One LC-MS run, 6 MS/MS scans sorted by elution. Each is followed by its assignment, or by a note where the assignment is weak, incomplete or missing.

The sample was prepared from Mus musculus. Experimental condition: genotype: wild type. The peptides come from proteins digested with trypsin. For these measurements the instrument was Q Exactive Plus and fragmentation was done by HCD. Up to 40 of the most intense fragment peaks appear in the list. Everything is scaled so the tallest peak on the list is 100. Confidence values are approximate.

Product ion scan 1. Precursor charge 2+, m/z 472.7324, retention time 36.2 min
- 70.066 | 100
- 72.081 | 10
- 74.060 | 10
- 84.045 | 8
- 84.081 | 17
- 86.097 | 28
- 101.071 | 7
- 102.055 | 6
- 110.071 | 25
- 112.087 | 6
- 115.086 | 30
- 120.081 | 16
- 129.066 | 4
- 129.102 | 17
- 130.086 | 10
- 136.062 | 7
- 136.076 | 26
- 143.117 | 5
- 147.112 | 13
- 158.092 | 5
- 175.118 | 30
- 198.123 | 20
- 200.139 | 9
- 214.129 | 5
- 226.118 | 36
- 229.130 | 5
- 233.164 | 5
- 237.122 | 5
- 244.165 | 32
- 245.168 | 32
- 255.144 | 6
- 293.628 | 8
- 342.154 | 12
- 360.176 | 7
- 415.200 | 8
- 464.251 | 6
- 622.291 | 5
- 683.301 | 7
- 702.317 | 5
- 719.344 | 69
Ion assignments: 175.118 (y1 +R), 622.291 (y5), 719.344 (y6 +P), 360.176 (y6^2), 226.118 (b2 +PQ), 158.092 (y1-NH3), 702.317 (y6-NH3), 415.200 (y7-H2O^2), 198.123 (a2), 70.066 (P immonium), 84.045 (E-H2O immonium), 101.071 (Q immonium), 102.055 (E immonium), 112.087 (R-NH3 immonium), 120.081 (F immonium)
Peptide call: PQPGNFER (prob. 0.50)
Neutral mass: 943.450 Da

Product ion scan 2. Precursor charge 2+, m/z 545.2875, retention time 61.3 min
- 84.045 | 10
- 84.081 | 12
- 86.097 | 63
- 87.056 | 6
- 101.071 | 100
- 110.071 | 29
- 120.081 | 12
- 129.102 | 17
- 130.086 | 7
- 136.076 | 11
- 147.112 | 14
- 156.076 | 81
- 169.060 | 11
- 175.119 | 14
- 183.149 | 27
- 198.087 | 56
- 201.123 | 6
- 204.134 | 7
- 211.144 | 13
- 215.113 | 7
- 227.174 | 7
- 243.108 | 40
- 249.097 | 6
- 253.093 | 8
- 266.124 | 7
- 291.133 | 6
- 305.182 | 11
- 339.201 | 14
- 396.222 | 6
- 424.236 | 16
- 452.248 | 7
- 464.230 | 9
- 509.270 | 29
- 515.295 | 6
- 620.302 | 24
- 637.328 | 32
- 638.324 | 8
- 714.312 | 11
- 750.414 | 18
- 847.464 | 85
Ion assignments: 147.112 (y1 +K), 305.182 (y3 +SA), 452.248 (y4 +F), 509.270 (y5 +G), 637.328 (y6 +Q), 750.414 (y7 +I), 847.464 (y8 +P), 424.236 (y8^2), 243.108 (b2 +[Carbamidomethyl]-AN), 638.324 (b6), 129.102 (y1-H2O), 130.086 (y1-NH3), 201.123 (y2-NH3), 620.302 (y6-NH3), 101.071 (a1), 215.113 (a2), 183.149 (int PI-CO), 211.144 (int PI), 339.201 (int PIQ), 396.222 (int PIQG), 84.045 (Q-NH3 immonium), 84.081 (K-NH3 immonium), 86.097 (L/I immonium), 87.056 (N immonium), 120.081 (F immonium)
Peptide call: [Carbamidomethyl]-ANPIQGFSAK (prob. 0.70)
Neutral mass: 1088.560 Da

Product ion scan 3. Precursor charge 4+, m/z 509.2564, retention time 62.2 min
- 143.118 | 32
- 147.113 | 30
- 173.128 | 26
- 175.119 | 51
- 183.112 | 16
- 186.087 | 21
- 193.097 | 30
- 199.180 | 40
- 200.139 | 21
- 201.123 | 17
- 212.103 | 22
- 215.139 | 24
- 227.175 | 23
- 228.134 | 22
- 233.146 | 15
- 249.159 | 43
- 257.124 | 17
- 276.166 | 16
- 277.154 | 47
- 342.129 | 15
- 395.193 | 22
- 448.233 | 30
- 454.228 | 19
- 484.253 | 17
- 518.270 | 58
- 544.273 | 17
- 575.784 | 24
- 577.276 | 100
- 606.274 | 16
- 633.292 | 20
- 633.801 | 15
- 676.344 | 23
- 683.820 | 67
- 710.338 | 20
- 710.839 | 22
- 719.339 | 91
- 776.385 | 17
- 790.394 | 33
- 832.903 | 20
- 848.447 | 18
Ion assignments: 175.119 (y1 +R), 518.270 (y8^2), 575.784 (y9^2 +D), 633.292 (y10^2 +D), 683.820 (y11^2 +T), 719.339 (y12^2 +A), 832.903 (y14^2 +NI), 228.134 (b2 +IN), 484.253 (b5 +AAN), 710.338 (y12-H2O^2), 633.801 (b12-H2O^2), 200.139 (a2), 257.124 (int NAA), 710.839 (y12-H2O^2 isotope)
Peptide call: INAANIATDDERDK[Carbamidomethyl]FAGR (prob. 0.50) or INAANIATDDE[Carbamidomethyl]RDKFAGR (prob. 0.10) or INAANIATDDERD[Carbamidomethyl]KFAGR (prob. 0.10)
These differ only in where the modification sits.
Neutral mass: 2032.996 Da

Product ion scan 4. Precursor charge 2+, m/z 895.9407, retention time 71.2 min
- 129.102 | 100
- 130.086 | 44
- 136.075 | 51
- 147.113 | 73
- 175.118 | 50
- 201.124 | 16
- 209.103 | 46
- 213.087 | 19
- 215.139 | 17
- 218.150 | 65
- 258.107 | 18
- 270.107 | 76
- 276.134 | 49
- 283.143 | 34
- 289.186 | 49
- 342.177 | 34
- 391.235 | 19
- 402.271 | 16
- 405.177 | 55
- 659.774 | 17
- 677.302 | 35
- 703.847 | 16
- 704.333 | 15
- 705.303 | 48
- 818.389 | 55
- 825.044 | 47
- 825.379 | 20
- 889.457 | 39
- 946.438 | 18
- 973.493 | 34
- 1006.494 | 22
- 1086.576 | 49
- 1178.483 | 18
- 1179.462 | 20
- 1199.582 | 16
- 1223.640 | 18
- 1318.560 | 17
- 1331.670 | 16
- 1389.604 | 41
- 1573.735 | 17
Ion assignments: 147.113 (y1 +K), 218.150 (y2 +A), 289.186 (y3 +A), 402.271 (y4 +L), 973.493 (y9), 1086.576 (y10 +I), 1223.640 (y11 +H), 276.134 (b2 +FQ), 405.177 (b3 +E), 705.303 (b5 +YH), 818.389 (b6 +I), 946.438 (b7 +Q), 1318.560 (b10 +QN[Deamidated]E), 1389.604 (b11 +A), 1573.735 (b13 +LA), 129.102 (y1-H2O), 130.086 (y1-NH3), 201.124 (y2-NH3), 677.302 (a5), 258.107 (int QE), 136.075 (Y immonium)
Peptide call: FQEYHIQQN[Deamidated]EALAAK (prob. 0.75) or FQEYHIQQ[Deamidated]NEALAAK (prob. 0.20)
These differ only in where the modification sits.
Neutral mass: 1789.867 Da

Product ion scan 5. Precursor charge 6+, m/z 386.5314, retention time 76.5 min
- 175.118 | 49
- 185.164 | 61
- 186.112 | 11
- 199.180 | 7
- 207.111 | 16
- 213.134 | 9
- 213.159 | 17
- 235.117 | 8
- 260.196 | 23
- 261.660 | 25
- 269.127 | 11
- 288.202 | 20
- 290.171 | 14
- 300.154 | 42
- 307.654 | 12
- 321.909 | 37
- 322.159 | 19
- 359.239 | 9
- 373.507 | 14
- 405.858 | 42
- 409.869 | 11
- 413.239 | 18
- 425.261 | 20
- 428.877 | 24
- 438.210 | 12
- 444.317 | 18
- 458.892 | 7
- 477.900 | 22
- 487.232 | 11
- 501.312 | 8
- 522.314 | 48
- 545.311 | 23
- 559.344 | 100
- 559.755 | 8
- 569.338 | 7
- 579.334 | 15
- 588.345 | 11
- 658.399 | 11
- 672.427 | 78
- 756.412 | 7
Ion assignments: 175.118 (y1 +R), 288.202 (y2 +L), 425.261 (y3 +H), 213.134 (y3^2), 522.314 (y4 +P), 261.660 (y4^2), 756.412 (y6 +AY), 559.755 (b8^2), 373.507 (b8^3), 405.858 (b9^3 +P), 438.210 (b10^3 +P), 487.232 (b11^3 +F)
Peptide call: SRHEEH[Carbamidomethyl]ERPPFVAYPHLR (prob. 0.25) or SRH[Carbamidomethyl]EEHERPPFVAYPHLR (prob. 0.25)
These differ only in where the modification sits.
Neutral mass: 2313.145 Da

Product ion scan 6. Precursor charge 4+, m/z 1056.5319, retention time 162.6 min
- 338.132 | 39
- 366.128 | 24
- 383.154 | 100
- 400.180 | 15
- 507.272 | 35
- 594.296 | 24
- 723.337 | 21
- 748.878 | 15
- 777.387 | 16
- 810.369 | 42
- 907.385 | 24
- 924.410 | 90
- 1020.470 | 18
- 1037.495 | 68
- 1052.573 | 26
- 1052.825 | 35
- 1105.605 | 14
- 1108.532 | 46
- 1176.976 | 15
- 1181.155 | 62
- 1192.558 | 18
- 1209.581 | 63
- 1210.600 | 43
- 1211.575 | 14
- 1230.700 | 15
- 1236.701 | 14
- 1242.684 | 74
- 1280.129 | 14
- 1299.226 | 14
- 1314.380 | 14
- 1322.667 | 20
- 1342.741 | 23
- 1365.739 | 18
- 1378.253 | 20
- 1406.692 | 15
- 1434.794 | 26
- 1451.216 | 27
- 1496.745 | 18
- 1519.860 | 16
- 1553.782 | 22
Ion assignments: 594.296 (y5), 723.337 (y6 +E), 810.369 (y7 +S), 924.410 (y8 +N), 1037.495 (y9 +L), 1108.532 (y10 +A), 1209.581 (y11 +T), 1322.667 (y12 +I), 1406.692 (b13), 1553.782 (b14 +F), 777.387 (b14^2), 1280.129 (b23^2), 1451.216 (b27^2), 1210.600 (b34^3), 907.385 (y8-NH3), 1020.470 (y9-NH3), 1192.558 (y11-NH3)
Peptide call: AALPSH[Carbamidomethyl]VVTMLDNFPTNLHPMSQLSAAITALNSESNFAR (prob. 0.20) or AALPSHVVTMLDNFPTNLH[Carbamidomethyl]PMSQLSAAITALNSESNFAR (prob. 0.05)
These differ only in where the modification sits.
Neutral mass: 4222.098 Da